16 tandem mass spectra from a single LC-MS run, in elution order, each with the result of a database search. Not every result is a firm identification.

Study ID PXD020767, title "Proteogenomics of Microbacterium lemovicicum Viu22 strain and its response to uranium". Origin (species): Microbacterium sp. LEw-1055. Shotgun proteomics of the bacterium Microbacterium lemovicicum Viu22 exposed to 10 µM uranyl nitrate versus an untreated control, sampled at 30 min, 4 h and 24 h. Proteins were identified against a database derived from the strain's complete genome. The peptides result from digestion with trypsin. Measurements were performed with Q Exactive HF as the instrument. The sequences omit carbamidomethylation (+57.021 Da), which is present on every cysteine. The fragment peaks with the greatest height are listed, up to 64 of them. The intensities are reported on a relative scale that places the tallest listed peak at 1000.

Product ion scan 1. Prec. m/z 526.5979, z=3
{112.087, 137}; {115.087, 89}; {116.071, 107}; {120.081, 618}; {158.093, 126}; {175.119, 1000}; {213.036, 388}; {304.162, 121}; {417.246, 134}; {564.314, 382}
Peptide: GGRDREQSQFLER (0.90)
PTMs: none
Monoisotopic mass: 1576.7706 Da
Error: +0.8 ppm
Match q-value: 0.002
Order taken from the database: G1-Q9
Identified fragments: 175.12 [y1] | 304.16 [y2] | 417.25 [y3] | 564.31 [y4] | 158.09 [y1-NH3] | 112.09 [immonium R-NH3] | 120.08 [immonium F]

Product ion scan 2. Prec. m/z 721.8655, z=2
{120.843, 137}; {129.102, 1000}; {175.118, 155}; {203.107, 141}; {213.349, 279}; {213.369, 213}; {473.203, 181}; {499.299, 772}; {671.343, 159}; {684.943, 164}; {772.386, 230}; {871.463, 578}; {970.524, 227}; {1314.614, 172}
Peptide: KGDGDVVTGDQPVR (0.99)
PTMs: none
Monoisotopic mass: 1441.7161 Da
Error: +0.2 ppm
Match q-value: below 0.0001
Order taken from the database: G2-D5, G9-D10, Q11-V13
Identified fragments: 175.12 [y1] | 499.30 [y4] | 871.46 [y8] | 970.52 [y9] | 1314.61 [y13] | 473.20 [b5] | 671.34 [b7] | 772.39 [b8]

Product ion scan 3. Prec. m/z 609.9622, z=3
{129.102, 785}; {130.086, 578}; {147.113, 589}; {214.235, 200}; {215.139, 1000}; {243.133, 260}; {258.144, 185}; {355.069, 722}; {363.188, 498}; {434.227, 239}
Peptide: LEDDVHRAEVTEASEK (0.90)
PTMs: none
Monoisotopic mass: 1826.8646 Da
Error: +0.1 ppm
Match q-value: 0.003
Order taken from the database: L1-E2, D3-E12, S14-E15
Identified fragments: 147.11 [y1] | 363.19 [y3] | 434.23 [y4] | 243.13 [b2] | 129.10 [y1-H2O] | 130.09 [y1-NH3] | 258.14 [y2-H2O] | 215.14 [a2]

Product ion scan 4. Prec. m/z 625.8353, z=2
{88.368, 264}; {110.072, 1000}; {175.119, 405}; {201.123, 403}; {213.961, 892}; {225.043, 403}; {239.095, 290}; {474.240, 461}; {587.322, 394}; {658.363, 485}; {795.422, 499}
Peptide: EVAGVHALGGGGAR (0.90)
PTMs: none
Monoisotopic mass: 1249.6527 Da
Error: +2.6 ppm
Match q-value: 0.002
Order taken from the database: E1-V5, G9-A13
Identified fragments: 175.12 [y1] | 474.24 [y6] | 587.32 [y7] | 658.36 [y8] | 795.42 [y9] | 201.12 [a2] | 110.07 [immonium H]

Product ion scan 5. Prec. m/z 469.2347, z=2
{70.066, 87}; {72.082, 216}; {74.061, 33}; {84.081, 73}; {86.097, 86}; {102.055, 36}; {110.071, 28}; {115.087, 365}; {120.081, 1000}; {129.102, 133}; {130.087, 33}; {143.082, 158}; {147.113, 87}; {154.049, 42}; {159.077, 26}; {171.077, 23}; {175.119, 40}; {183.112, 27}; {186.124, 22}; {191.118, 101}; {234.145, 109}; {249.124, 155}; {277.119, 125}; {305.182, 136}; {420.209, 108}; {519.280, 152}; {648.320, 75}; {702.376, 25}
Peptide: AAFEVDASK (0.99)
PTMs: none
Monoisotopic mass: 936.4553 Da
Error: -0.4 ppm
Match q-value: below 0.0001
Order taken from the database: none
Identified fragments: 147.11 [y1] | 234.15 [y2] | 305.18 [y3] | 420.21 [y4] | 519.28 [y5] | 648.32 [y6] | 143.08 [b2] | 129.10 [y1-H2O] | 130.09 [y1-NH3] | 115.09 [a2] | 159.08 [int AS] | 249.12 [int FE-CO] | 277.12 [int FE] | 72.08 [immonium V] | 84.08 [immonium K-NH3] | 102.06 [immonium E] | 120.08 [immonium F]

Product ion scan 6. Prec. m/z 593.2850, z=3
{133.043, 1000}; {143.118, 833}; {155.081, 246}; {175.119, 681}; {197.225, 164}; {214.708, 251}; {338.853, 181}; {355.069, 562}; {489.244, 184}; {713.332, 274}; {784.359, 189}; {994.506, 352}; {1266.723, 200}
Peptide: AVCGPANNPLASHAGADR (0.90)
PTMs: only the fixed ones
Monoisotopic mass: 1776.8326 Da
Error: +0.3 ppm
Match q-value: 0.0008
Order taken from the database: A1-N8, P9-A11, S12-H13, A14-D17
Identified fragments: 175.12 [y1] | 489.24 [y5] | 713.33 [y7] | 994.51 [y10] | 143.12 [a2] | 155.08 [int GP] | 133.04 [immonium C(cam)]

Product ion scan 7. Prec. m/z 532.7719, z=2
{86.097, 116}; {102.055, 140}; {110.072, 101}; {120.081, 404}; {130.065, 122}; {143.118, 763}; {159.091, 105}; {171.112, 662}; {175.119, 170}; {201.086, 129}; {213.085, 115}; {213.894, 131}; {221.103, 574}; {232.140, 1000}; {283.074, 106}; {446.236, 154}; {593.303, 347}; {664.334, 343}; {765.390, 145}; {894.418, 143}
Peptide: VAETAFVDGR (0.99)
PTMs: none
Monoisotopic mass: 1063.5298 Da
Error: -0.5 ppm
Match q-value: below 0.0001
Order taken from the database: V1-A2, V7-D8
Identified fragments: 175.12 [y1] | 232.14 [y2] | 446.24 [y4] | 593.30 [y5] | 664.33 [y6] | 765.39 [y7] | 171.11 [b2] | 143.12 [a2] | 201.09 [int AE] | 102.06 [immonium E] | 120.08 [immonium F]

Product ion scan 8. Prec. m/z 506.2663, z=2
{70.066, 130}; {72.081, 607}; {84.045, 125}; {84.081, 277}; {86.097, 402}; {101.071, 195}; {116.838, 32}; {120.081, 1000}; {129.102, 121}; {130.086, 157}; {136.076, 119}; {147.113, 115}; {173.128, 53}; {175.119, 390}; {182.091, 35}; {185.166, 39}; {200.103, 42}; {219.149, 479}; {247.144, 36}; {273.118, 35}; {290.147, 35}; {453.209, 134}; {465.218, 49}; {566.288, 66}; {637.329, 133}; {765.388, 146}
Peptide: FVQAIYDR (0.75); FVQALYDR (0.20)
Identified fragments, assuming the first: 175.12 [y1] | 290.15 [y2] | 453.21 [y3] | 566.29 [y4] | 637.33 [y5] | 765.39 [y6] | 247.14 [b2] | 273.12 [y2-NH3] | 219.15 [a2] | 200.10 [int QA] | 72.08 [immonium V] | 84.05 [immonium Q-NH3] | 86.10 [immonium L/I] | 101.07 [immonium Q] | 120.08 [immonium F] | 136.08 [immonium Y]

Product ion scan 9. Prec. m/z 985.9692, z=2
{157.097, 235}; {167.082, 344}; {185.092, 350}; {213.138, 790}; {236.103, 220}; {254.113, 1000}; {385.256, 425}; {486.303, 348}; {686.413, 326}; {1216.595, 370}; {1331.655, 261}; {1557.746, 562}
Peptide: AAPSSPEDASEQDTVTPLR (0.90)
PTMs: none
Monoisotopic mass: 1969.9229 Da
Error: +0.5 ppm
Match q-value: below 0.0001
Order taken from the database: A1-S5, P6-E7, A9-D13, T14-V15, P17-R19
Identified fragments: 385.26 [y3] | 486.30 [y4] | 686.41 [y6] | 1216.60 [y11] | 1331.66 [y12] | 1557.75 [y14] | 157.10 [int PS-CO] | 167.08 [int PS-H2O] | 185.09 [int PS]

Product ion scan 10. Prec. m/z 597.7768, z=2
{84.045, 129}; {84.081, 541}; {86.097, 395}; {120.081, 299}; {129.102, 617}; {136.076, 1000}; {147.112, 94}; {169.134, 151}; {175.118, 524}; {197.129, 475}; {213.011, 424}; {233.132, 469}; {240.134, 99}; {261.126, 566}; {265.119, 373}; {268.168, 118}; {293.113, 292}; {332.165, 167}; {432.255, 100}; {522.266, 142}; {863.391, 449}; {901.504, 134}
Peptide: M[Oxidation]LAPEDFAER (0.90)
PTMs: oxidation on M1
Monoisotopic mass: 1193.5387 Da
Error: +0.3 ppm
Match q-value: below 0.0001
Order taken from the database: M1-L2, P4-D6, F7-E9
Identified fragments: 175.12 [y1] | 522.27 [y4] | 863.39 [y7] | 261.13 [b2] | 332.17 [b3] | 197.13 [b2-CH4SO] | 233.13 [a2] | 84.05 [immonium E-H2O] | 86.10 [immonium L/I] | 120.08 [immonium F]

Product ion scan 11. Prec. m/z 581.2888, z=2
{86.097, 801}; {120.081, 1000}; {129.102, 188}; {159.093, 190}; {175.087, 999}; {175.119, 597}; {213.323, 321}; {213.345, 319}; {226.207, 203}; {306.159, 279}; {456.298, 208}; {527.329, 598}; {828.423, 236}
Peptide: FWDADAPAIR (0.90)
PTMs: none
Monoisotopic mass: 1160.5615 Da
Error: +1.4 ppm
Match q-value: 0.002
Order taken from the database: F1-W2, D3-D5, P7-I9
Identified fragments: 175.12 [y1] | 456.30 [y4] | 527.33 [y5] | 828.42 [y8] | 306.16 [a2] | 86.10 [immonium L/I] | 120.08 [immonium F] | 159.09 [immonium W]

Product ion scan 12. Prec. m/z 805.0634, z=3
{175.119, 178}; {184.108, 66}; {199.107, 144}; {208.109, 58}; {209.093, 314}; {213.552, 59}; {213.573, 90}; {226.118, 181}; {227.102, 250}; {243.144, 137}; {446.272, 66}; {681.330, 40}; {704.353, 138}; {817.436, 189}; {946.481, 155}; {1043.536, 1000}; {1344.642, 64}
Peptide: NKNNLSNHFDSVPELEESLAR (0.90)
PTMs: none
Monoisotopic mass: 2412.1670 Da
Error: +0.6 ppm
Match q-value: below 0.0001
Order taken from the database: N1-K2, N3-F9, D10-V12, S18-A20
Identified fragments: 175.12 [y1] | 446.27 [y4] | 704.35 [y6] | 817.44 [y7] | 946.48 [y8] | 1043.54 [y9] | 1344.64 [y12] | 243.14 [b2] | 226.12 [b2-NH3] | 199.11 [int PE-CO] | 209.09 [int PE-H2O] | 227.10 [int PE]

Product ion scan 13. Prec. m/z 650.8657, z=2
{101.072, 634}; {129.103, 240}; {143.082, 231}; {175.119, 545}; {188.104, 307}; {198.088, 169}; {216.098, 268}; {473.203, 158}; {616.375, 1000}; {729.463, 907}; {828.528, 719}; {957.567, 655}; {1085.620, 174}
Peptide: NTQEVIGLALSR (0.99)
PTMs: none
Monoisotopic mass: 1299.7147 Da
Error: +1.7 ppm
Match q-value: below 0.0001
Order taken from the database: N1-T2, G7-S11
Identified fragments: 175.12 [y1] | 616.38 [y6] | 729.46 [y7] | 828.53 [y8] | 957.57 [y9] | 1085.62 [y10] | 216.10 [b2] | 473.20 [b4] | 198.09 [b2-H2O] | 188.10 [a2] | 101.07 [immonium Q]

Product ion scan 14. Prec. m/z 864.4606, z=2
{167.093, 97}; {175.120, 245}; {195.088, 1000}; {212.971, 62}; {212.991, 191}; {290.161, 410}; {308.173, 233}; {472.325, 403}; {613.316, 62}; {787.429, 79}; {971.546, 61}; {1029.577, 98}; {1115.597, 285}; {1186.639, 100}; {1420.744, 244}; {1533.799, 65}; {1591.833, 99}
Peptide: HGISFASGLAAEDALLR (0.99)
PTMs: none
Monoisotopic mass: 1726.9002 Da
Error: +3.7 ppm
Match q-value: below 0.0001
Order taken from the database: H1-G2, S4-F5, S7-G8, L9-A10, A11-D13, A14-L16
Identified fragments: 175.12 [y1] | 472.33 [y4] | 787.43 [y7] | 971.55 [y9] | 1115.60 [y11] | 1186.64 [y12] | 1420.74 [y14] | 195.09 [b2] | 308.17 [b3] | 613.32 [b6] | 290.16 [b3-H2O] | 167.09 [a2]

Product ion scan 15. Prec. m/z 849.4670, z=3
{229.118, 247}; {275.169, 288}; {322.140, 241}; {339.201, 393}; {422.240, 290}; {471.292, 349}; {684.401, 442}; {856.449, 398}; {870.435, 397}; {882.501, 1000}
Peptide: AREVLSEAPGVVLDEVPTPLQAAGK (0.60)
Identified fragments: 275.17 [y3] | 684.40 [y7] | 882.50 [y9] | 856.45 [b8] | 229.12 [int EV] | 339.20 [int PLQ]

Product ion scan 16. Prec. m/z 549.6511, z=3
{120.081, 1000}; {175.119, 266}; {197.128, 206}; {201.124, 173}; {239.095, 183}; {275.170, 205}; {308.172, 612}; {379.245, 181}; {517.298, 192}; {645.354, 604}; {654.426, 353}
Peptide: GIHVPAVFGDPGLLVR (0.60)
Identified fragments: 175.12 [y1] | 654.43 [y6] | 308.17 [b3] | 197.13 [int VP] | 120.08 [immonium F]